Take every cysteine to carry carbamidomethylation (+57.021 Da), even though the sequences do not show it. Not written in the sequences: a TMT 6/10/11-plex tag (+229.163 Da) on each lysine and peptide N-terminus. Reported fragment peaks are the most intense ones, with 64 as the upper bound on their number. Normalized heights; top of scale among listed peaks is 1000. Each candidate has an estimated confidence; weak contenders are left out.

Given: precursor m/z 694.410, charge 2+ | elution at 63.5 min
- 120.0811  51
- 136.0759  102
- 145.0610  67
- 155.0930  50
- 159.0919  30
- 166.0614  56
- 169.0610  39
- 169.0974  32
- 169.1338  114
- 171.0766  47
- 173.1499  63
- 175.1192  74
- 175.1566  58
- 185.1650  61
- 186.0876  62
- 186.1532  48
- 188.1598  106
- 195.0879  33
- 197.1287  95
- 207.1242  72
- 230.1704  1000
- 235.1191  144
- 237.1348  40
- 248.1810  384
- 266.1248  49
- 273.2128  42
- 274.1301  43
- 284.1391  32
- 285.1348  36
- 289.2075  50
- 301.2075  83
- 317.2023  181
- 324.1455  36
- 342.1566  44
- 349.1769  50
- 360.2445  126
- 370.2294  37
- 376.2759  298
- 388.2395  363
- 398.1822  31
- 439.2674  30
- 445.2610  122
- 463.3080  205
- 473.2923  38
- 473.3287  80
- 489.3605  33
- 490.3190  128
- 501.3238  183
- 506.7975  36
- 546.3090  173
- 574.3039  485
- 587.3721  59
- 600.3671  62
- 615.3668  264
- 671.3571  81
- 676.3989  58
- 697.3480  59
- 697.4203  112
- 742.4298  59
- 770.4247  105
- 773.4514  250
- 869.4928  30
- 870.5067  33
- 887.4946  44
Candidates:
1) SALNPWNK (prob. 0.99)
Formula: C58[13C]8H104N14[15N]2O16
Calculated monoisotopic mass: 1386.8025 Da
Intensity explained: 46%
Bond coverage: 7 of 7
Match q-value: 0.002
Protein match: 4-hydroxyphenylpyruvate dioxygenase (Hpd, P49429)
Taxon: Mus musculus
Peptide ends: one end was not made by the enzyme
Stretches of unproven order: none
Peak assignments:
  159.0919 imm(W)
  230.1704 cleaved tag
  289.2075 a1
  317.2023 b1
  360.2445 a2
  370.2294 b2-18
  376.2759 y1
  388.2395 b2
  398.1822 NPW internal
  473.2923 y2-17
  473.3287 a3
  490.3190 y2
  501.3238 b3
  587.3721 a4
  615.3668 b4
  676.3989 y3
  773.4514 y4
  887.4946 y5

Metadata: Species of origin: Mus musculus. Sample details: material: liver. Protease: trypsin. The measurements were made on Q Exactive HF.